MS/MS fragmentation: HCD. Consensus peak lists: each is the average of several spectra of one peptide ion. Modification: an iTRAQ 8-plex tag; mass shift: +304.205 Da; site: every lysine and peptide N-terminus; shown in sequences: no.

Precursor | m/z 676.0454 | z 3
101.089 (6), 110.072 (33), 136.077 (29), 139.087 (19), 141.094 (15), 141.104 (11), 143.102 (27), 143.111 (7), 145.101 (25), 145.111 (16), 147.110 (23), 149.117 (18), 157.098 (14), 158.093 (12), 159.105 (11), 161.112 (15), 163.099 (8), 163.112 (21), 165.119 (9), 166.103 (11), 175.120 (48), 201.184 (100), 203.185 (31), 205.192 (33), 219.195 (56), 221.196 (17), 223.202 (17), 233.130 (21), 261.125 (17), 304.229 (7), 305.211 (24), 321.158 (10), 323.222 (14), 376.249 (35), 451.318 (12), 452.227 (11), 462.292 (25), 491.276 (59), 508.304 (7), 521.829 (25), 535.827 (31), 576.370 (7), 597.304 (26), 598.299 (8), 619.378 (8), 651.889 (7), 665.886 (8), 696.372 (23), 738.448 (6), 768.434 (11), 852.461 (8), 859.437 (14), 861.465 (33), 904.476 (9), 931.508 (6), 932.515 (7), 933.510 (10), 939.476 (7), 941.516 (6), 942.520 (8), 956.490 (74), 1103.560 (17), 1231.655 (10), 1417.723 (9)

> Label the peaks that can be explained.
y1 at 175.120; y5 at 597.304; y6 at 696.372; y7 at 859.437; y8 at 956.490; y9 at 1103.560; y10²⁺ at 768.434; b1 at 376.249; b2 at 491.276; b3²⁺ at 462.292; b4²⁺ at 535.827; b6²⁺ at 665.886; y1-NH3 at 158.093; y2-NH3 at 321.158; imm. Y at 136.077; tag ion at 305.211; y5 M+1 at 598.299

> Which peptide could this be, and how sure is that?
ADKFPYVGTTYR
Conf.: 99%

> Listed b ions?
b1, b2, b3, b4 and b6.